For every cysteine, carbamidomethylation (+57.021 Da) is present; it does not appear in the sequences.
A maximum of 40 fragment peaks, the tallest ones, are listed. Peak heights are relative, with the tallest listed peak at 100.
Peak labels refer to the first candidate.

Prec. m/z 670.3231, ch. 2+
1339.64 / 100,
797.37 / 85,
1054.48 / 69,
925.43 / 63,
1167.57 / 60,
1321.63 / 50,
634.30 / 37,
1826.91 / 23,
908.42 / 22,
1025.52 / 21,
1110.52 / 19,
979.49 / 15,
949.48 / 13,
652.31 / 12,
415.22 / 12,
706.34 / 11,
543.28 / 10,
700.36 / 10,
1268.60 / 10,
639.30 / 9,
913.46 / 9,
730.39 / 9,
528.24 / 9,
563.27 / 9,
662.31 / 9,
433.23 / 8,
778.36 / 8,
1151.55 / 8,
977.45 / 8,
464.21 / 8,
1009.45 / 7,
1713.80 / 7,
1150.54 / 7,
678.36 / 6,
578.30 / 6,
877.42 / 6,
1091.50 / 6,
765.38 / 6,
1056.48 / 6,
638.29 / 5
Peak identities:
563.27 → y5
634.30 → y6
797.37 → y7
925.43 → y8
1054.48 → y9
1167.57 → y10
1268.60 → y11
415.22 → b4
543.28 → b5
706.34 → b6
1150.54 → y10-NH3
1339.64 → prec
Putative peptide: ATLEQYAEAESK
Match confidence: confident, 99%
Monoisotopic mass: 1338.6303 Da | Share of listed intensity explained: 59% | Bonds covered: 7 of 11 | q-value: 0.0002 | Precursor neutral mass: 1338.632 Da | Order not fixed by the main ion series: E8-K12

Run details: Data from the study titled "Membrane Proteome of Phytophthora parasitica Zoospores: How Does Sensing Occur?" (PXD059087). Sample species: Phytophthora nicotianae. Flagella and cell bodies separated, membrane proteins enriched (Mem-PER kit), SDS-PAGE gel bands trypsin-digested, C18 desalted; nanoElute C18 Aurora column, timsTOF Pro, positive DDA-PASEF, PEAKS label-free quantification. Sample details: material: zoospore flagella membrane fraction; time: zoospore stage; medium: V8 liquid medium, then 2% water agar for 7 days, zoospores released in water; extract: membrane-enriched (Mem-PER), SDS-PAGE gel band in-gel tryptic digest. Cleaved with trypsin. Spectrometer: timsTOF Pro.